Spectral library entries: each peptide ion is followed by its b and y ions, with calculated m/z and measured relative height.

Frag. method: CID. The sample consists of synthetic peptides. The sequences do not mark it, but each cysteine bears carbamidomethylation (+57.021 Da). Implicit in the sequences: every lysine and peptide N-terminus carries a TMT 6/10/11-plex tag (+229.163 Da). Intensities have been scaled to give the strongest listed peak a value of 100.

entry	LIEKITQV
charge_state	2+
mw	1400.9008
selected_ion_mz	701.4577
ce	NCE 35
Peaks
  343.254[23] <b1+>
  456.338[18] <b2+>
  471.823[29] <b4++>
  473.792[2] <y6++>
  528.365[33] <b5++>
  530.334[2] <y7++>
  578.889[47] <b6++>
  585.381[18] <b3+>
  642.918[100] <b7++>
  817.534[15] <y5+>
  942.639[5] <b4+>
  946.577[16] <y6+>
  1055.723[5] <b5+>
  1059.661[23] <y7+>
  1156.771[4] <b6+>

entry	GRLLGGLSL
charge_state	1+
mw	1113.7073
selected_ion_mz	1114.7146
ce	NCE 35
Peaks
  443.293[10] <b2+>
  556.377[2] <b3+>
  669.461[5] <b4+>
  672.429[1] <y7+>
  726.482[5] <b5+>
  783.504[4] <b6+>
  828.530[5] <y8+>
  896.588[11] <b7+>
  983.620[100] <b8+>

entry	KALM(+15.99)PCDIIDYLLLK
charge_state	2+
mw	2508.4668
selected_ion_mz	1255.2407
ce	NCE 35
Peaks
  376.276[15] <y1+>
  489.360[21] <y2+>
  587.428[22] <b1+>
  602.444[25] <y3+>
  645.851[5] <b7++>
  658.465[17] <b2+>
  702.393[3] <b8++>
  715.528[8] <y4+>
  758.935[2] <b9++>
  771.549[32] <b3+>
  816.449[16] <b10++>
  869.970[1] <y12++>
  878.591[100] <y5+>
  897.980[11] <b11++>
  918.585[34] <b4+>
  926.512[2] <y13++>
  954.522[21] <b12++>
  993.618[13] <y6+>
  1011.064[27] <b13++>
  1015.637[2] <b5+>
  1067.606[7] <b14++>
  1106.702[10] <y7+>
  1175.668[5] <b6+>
  1219.786[53] <y8+>
  1290.695[33] <b7+>
  1334.813[2] <y9+>
  1403.779[5] <b8+>
  1494.844[3] <y10+>
  1516.863[13] <b9+>
  1591.897[77] <y11+>
  1631.890[60] <b10+>
  1738.932[11] <y12+>
  1794.953[8] <b11+>
  1852.016[7] <y13+>
  1908.037[15] <b12+>
  1923.053[13] <y14+>

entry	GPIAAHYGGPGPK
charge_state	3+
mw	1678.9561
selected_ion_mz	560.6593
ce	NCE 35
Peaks
  237.168[2] <y2++>
  265.679[1] <y3++>
  314.205[13] <y4++>
  342.716[6] <y5++>
  371.226[2] <y6++>
  376.276[7] <y1+>
  388.734[100] <b6++>
  452.758[20] <y7++>
  470.266[47] <b7++>
  473.328[28] <y2+>
  497.328[3] <b3+>
  498.777[35] <b8++>
  521.288[13] <y8++>
  527.288[98] <b9++>
  530.350[13] <y3+>
  568.366[10] <b4+>
  575.814[2] <b10++>
  604.325[19] <b11++>
  627.403[59] <y4+>
  639.403[67] <b5+>
  652.851[1] <b12++>
  684.424[29] <y5+>
  697.393[1] <y12++>
  741.446[70] <y6+>
  776.462[26] <b6+>
  904.509[26] <y7+>
  1053.568[3] <b9+>

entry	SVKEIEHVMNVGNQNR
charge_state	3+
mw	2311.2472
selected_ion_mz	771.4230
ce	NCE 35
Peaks
  317.202[2] <b1+>
  387.268[4] <b3++>
  416.271[10] <b2+>
  451.789[21] <b4++>
  508.331[10] <b5++>
  531.263[6] <y4+>
  572.853[42] <b6++>
  584.786[10] <y10++>
  588.285[29] <y5+>
  641.382[100] <b7++>
  649.307[2] <y11++>
  687.353[10] <y6+>
  690.916[42] <b8++>
  705.849[15] <y12++>
  756.436[38] <b9++>
  801.396[17] <y7+>
  813.458[19] <b10++>
  862.992[13] <b11++>
  891.503[10] <b12++>
  902.571[8] <b4+>
  932.437[40] <y8+>
  948.524[2] <b13++>
  998.533[4] <y15++>
  1012.554[2] <b14++>
  1015.655[2] <b5+>
  1031.505[19] <y9+>
  1069.575[27] <b15++>
  1144.698[13] <b6+>
  1168.564[10] <y10+>
  1281.757[4] <b7+>
  1297.607[10] <y11+>
  1410.691[6] <y12+>

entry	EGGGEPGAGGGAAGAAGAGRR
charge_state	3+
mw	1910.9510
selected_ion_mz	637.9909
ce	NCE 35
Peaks
  230.143[13] <y4++>
  258.654[6] <y5++>
  294.172[7] <y6++>
  331.220[3] <y2+>
  358.202[11] <y8++>
  359.213[10] <b1+>
  388.242[10] <y3+>
  393.720[14] <y9++>
  416.234[24] <b2+>
  429.239[13] <y10++>
  457.749[10] <y11++>
  459.279[13] <y4+>
  473.256[6] <b3+>
  486.260[21] <y12++>
  514.771[20] <y13++>
  516.300[23] <y5+>
  530.277[20] <b4+>
  550.289[17] <y14++>
  578.800[13] <y15++>
  587.337[25] <y6+>
  658.374[13] <y7+>
  659.320[89] <b5+>
  691.848[4] <y17++>
  715.396[20] <y8+>
  720.359[6] <y18++>
  748.869[52] <y19++>
  756.373[6] <b6+>
  777.380[21] <y20++>
  786.433[18] <y9+>
  813.394[41] <b7+>
  857.470[7] <y10+>
  869.427[100] <b20++>
  884.431[37] <b8+>
  914.492[4] <y11+>
  941.453[17] <b9+>
  971.513[4] <y12+>
  998.474[10] <b10+>
  1028.534[8] <y13+>
  1055.495[10] <b11+>
  1099.572[1] <y14+>
  1126.533[10] <b12+>
  1156.593[3] <y15+>
  1197.570[4] <b13+>
  1253.646[1] <y16+>
  1254.591[3] <b14+>
  1325.628[3] <b15+>
  1396.665[4] <b16+>

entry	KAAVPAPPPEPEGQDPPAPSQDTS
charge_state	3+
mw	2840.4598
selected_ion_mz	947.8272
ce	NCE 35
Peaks
  329.736[2] <b2++>
  365.255[4] <b3++>
  414.789[10] <b4++>
  463.315[1] <b5++>
  498.834[40] <b6++>
  547.360[4] <b7++>
  634.268[27] <y6+>
  708.934[15] <b10++>
  729.502[2] <b3+>
  802.358[2] <y8+>
  821.982[7] <b12++>
  828.571[7] <b4+>
  850.493[4] <b13++>
  899.411[38] <y9+>
  914.522[19] <b14++>
  925.624[3] <b5+>
  972.036[88] <b15++>
  996.661[13] <b6+>
  1014.437[7] <y10+>
  1020.562[3] <b16++>
  1104.607[100] <b18++>
  1196.649[2] <b20++>
  1199.517[2] <y12+>
  1260.679[1] <b21++>
  1416.861[1] <b10+>
  1425.613[5] <y14+>
  1845.814[8] <y18+>

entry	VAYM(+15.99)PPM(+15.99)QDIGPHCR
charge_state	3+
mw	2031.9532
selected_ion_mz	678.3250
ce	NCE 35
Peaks
  285.134[10] <y4++>
  313.645[10] <y5++>
  335.150[10] <y2+>
  370.187[33] <y6++>
  400.276[10] <b2+>
  472.209[5] <y3+>
  563.339[29] <b3+>
  565.247[10] <y9++>
  569.261[19] <y4+>
  613.774[5] <y10++>
  626.283[52] <y5+>
  662.300[90] <y11++>
  710.374[100] <b4+>
  739.367[19] <y6+>
  849.913[10] <b13++>
  854.394[14] <y7+>
  929.928[5] <b14++>
  982.452[10] <y8+>

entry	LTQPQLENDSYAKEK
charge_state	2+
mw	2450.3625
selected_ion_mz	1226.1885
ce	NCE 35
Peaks
  376.276[10] <y1+>
  444.302[7] <b2+>
  505.318[9] <y2+>
  572.361[31] <b3+>
  649.871[2] <y7++>
  706.893[2] <y8++>
  771.414[2] <y9++>
  797.472[15] <b5+>
  827.956[2] <y10++>
  862.576[12] <y3+>
  891.986[2] <y11++>
  910.556[17] <b6+>
  933.613[10] <y4+>
  940.512[36] <y12++>
  974.033[5] <b13++>
  1004.541[5] <y13++>
  1038.554[20] <b14++>
  1039.599[22] <b7+>
  1055.065[27] <y14++>
  1096.677[6] <y5+>
  1153.641[12] <b8+>
  1183.709[100] <y6+>
  1268.668[67] <b9+>
  1298.736[10] <y7+>
  1355.700[2] <b10+>
  1412.779[17] <y8+>
  1518.764[7] <b11+>
  1541.821[14] <y9+>
  1589.801[7] <b12+>
  1654.905[11] <y10+>
  1782.964[4] <y11+>
  1880.017[47] <y12+>
  1947.059[7] <b13+>